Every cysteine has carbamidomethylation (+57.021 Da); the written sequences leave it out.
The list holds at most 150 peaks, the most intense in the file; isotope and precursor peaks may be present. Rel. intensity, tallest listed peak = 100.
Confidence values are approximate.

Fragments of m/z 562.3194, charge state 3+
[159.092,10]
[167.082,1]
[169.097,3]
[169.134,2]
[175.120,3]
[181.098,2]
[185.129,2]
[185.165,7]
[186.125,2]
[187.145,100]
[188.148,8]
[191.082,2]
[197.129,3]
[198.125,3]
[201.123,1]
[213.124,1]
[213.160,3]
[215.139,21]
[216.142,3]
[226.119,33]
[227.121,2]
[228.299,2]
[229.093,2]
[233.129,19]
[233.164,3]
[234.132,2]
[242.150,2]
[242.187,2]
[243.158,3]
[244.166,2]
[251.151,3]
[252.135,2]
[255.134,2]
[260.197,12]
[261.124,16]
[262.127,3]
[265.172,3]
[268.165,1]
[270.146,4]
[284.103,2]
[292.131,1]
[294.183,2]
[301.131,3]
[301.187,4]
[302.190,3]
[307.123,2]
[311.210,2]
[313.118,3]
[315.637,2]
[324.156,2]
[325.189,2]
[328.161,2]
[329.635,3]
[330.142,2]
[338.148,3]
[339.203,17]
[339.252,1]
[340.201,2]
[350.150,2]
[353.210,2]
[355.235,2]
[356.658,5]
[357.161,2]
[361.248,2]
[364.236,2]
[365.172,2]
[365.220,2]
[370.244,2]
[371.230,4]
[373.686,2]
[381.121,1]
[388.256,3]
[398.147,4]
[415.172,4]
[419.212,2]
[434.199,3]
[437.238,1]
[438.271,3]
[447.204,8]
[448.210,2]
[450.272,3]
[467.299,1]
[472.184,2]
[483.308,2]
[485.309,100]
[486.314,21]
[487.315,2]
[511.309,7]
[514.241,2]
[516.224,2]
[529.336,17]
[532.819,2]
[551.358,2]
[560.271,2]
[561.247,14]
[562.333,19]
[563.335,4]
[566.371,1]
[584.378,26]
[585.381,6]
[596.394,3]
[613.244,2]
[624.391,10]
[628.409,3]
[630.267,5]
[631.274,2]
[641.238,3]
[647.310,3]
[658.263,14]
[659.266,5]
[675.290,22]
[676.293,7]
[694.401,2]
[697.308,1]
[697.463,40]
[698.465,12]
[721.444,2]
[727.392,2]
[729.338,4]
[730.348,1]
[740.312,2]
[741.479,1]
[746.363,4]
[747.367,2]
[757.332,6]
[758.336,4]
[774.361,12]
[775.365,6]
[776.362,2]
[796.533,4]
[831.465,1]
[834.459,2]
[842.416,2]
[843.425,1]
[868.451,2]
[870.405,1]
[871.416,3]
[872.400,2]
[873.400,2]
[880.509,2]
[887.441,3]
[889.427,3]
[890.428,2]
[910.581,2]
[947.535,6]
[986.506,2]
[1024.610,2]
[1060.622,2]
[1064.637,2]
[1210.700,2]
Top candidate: TLPYWNNVIVPQIK (confident, 99%)
Mods: none
Molecular formula: C81H125N19O20
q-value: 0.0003
From protein: Phosphoglycerate mutase (PGLYM, Q3S2I9)
Position in protein: 165-178
Measured neutral mass: 1683.936 Da
Residues whose order the peaks leave open: T1-L2, P3-Y4, I13-K14
Fragment assignments: a2 at 187.145, y4 at 485.309, y6 at 697.463, internal PQ at 226.119, y5 at 584.378, internal PYWNN at 675.290, y4 13C at 486.314, b2 at 215.139, internal PY-28 at 233.129, internal PQI at 339.203, internal PY at 261.124, internal PYWN at 561.247, y6 13C at 698.465, y2 at 260.197, internal PYWNNV at 774.361, imm W at 159.092, a2 13C at 188.148, internal PYW at 447.204, internal PYWNN 13C at 676.293, internal VI-28 at 185.165, y5 13C at 585.381, internal PYWNNV 13C at 775.365, y7 at 796.533, y3-17 at 371.230, internal WNN at 415.172, internal IVPQ at 438.271, internal WN at 301.131, b2-18 at 197.129, b7 at 889.427, internal VI at 213.160, b2 13C at 216.142, internal PY 13C at 262.127, y4^2+ at 243.158, internal PQ-28 at 198.125, y3 at 388.256, b7-18 at 871.416, b7-17 at 872.400, y9 at 1024.610, internal VPQ at 325.189, internal NNV at 328.161, y3-18 at 370.244, b7 13C at 890.428, y12-17^2+ at 727.392, y10 at 1210.700, internal PQ 13C at 227.121, internal PYWNNV 13C2 at 776.362, internal WNNV at 514.241, internal NN at 229.093, internal PYW 13C at 448.210, b7-17 13C at 873.400, b3-18 at 294.183, y8 at 910.581, internal PY-28 13C at 234.132, internal QI at 242.150, internal YW at 350.150, y4 13C2 at 487.315, y2-18 at 242.187, y4-18 at 467.299

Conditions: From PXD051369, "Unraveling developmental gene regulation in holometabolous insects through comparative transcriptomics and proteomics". Sample origin: Bombyx mori. Conditions of this sample: material: whole animal; time: pupa, day 3 post-pupation; stage: pupa. Enzyme used for proteolysis: trypsin. Setup: Orbitrap Exploris 480, HCD.